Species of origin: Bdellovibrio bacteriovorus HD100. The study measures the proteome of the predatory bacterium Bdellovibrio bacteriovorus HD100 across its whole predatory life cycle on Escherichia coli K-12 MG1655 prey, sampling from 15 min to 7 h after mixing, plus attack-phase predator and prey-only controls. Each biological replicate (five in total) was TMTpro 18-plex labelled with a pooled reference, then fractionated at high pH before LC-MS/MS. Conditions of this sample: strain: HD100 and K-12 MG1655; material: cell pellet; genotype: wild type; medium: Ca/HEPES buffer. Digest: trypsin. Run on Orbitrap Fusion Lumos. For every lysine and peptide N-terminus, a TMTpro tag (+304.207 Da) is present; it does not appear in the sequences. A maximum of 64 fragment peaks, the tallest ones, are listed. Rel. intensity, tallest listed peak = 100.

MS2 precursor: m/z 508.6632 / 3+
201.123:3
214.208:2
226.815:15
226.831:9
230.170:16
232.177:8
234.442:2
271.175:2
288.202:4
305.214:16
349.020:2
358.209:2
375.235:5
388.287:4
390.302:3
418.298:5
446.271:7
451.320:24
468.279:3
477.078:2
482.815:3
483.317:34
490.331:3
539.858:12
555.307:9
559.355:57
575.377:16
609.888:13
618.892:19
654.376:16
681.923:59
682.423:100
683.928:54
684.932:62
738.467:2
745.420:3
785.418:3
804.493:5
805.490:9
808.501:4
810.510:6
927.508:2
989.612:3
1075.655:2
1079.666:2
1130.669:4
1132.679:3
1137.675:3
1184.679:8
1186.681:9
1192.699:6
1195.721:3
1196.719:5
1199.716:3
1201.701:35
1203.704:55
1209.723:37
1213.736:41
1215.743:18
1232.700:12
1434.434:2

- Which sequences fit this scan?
  LKDIASIR, 98%

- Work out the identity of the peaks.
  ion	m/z
y2-NH3	271.175
y2	288.202
whole tag	305.214
y3-NH3	358.209
y3	375.235
a1	390.302
b1	418.298
y4	446.271
b3^2+	483.317
b4^2+	539.858
y5	559.355
b5^2+	575.377
b6-H2O^2+	609.888
b6^2+	618.892

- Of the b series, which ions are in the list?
  b1, b3, b4, b5 and b6.

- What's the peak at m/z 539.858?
  At m/z 539.858 the ion is b4^2+, which denotes the first 4 residues (LKDI), charge 2+.

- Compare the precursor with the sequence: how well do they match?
  Since the calculated m/z is 508.6637, the error works out to -0.9 ppm.